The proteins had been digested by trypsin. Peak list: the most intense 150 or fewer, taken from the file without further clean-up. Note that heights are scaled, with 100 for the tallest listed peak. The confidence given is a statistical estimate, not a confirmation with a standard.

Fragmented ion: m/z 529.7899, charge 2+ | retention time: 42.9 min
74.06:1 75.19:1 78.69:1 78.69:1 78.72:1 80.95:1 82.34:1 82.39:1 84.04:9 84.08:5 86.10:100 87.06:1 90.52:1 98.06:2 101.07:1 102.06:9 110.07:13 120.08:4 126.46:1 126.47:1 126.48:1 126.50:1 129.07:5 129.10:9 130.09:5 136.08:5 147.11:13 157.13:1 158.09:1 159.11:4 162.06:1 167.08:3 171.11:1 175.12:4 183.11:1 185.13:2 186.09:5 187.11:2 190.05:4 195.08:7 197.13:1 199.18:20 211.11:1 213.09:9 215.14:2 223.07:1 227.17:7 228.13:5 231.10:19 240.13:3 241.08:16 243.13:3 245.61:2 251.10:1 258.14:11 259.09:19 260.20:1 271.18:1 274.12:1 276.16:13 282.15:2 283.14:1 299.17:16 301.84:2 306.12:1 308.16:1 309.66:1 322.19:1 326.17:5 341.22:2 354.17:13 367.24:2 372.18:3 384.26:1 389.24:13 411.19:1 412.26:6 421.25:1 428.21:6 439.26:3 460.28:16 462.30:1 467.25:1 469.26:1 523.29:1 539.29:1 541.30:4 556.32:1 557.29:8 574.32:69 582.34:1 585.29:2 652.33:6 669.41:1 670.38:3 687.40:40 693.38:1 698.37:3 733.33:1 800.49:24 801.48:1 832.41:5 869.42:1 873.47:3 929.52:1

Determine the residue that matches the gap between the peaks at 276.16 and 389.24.
They sit 113.08 apart, and that matches leucine or isoleucine (L/I) (residue mass 113.08).

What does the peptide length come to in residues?
Length: 9 residues.

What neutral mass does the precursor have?
With 1.00728 as the proton mass, (m/z − 1.00728) × 2 = 1057.565 Da.

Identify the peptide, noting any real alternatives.
EELINALEK
Conf.: 99%

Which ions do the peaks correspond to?
* 86.10 = imm L/I
* 574.32 = y5
* 687.40 = y6
* 800.49 = y7
* 199.18 = internal-LI-CO
* 231.10 = a2
* 259.09 = b2
* 460.28 = y4
* 241.08 = b2-H2O
* 299.17 = internal-INA
* 276.16 = y2
* 147.11 = y1
* 354.17 = b3-H2O
* 389.24 = y3
* 258.14 = y2-H2O
* 84.04 = imm E-H2O
* 129.10 = y1-H2O
* 102.06 = a1
* 557.29 = y5-NH3
* 227.17 = internal-LI
* 428.21 = internal-NALE
* 412.26 = internal-LINA
* 652.33 = b6-H2O
* 186.09 = internal-NA
* 228.13 = internal-IN
* 84.08 = imm K-NH3
* 130.09 = y1-NH3
* 670.38 = y6-NH3
* 372.18 = b3
* 243.13 = internal-EL
* 215.14 = internal-EL-CO
* 185.13 = internal-AL
* 341.22 = internal-LIN
* 467.25 = b4-H2O
* 158.09 = internal-NA-CO
* 157.13 = internal-AL-CO
* 87.06 = imm N

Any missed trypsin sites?
There are none.

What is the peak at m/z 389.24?
m/z 389.24 represents y3, namely the last 3 residues (LEK), charge 1+.